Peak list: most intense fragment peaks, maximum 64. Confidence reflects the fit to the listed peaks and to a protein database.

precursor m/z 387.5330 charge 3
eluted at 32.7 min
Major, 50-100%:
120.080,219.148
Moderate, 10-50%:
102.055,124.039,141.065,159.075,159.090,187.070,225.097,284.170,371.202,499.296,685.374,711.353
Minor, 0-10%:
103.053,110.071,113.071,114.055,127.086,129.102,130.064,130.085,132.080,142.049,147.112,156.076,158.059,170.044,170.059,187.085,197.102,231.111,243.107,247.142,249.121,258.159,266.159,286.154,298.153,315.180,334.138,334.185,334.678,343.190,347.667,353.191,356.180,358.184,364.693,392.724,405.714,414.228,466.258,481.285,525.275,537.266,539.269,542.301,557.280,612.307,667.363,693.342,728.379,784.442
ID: GEFVWK[Carbamyl]SHK (prob. 50%); else [Carbamyl]-GEFVWKSHK (prob. 30%)
Neutral mass: 1159.577 Da
Explained peaks for the first candidate: {"imm. F": 120.080, "internal FV-CO": 219.148, "a2": 159.075, "imm. W": 159.090, "y3": 371.202, "imm. E": 102.055, "b2": 187.070, "internal SH": 225.097, "y5-NH3": 711.353, "y2": 284.170, "y5": 728.379, "y1-H2O": 129.102, "y2-H2O": 266.159, "internal FV": 247.142, "y3-H2O": 353.191, "imm. H": 110.071, "y4-NH3": 525.275, "y1": 147.112, "y5-NH3(2+)": 356.180, "y4": 542.301, "y5(2+)": 364.693, "y1-NH3": 130.085, "internal VW-CO": 258.159, "internal VW": 286.154, "y6(2+)": 414.228, "y6-NH3(2+)": 405.714, "internal SH-CO": 197.102, "b3": 334.138, "internal WK[Carbamyl]": 358.184}

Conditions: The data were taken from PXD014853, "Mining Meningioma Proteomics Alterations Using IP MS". The sample was prepared from Homo sapiens. Recorded for this sample: material: brain tumor tissue lysate; treatment: immunoprecipitation with anti-ANXA2 antibody; extract: ANXA2 immunoprecipitate, SDS-PAGE separated. Proteins were cut into peptides with trypsin. Instrument and fragmentation method: Q Exactive, HCD.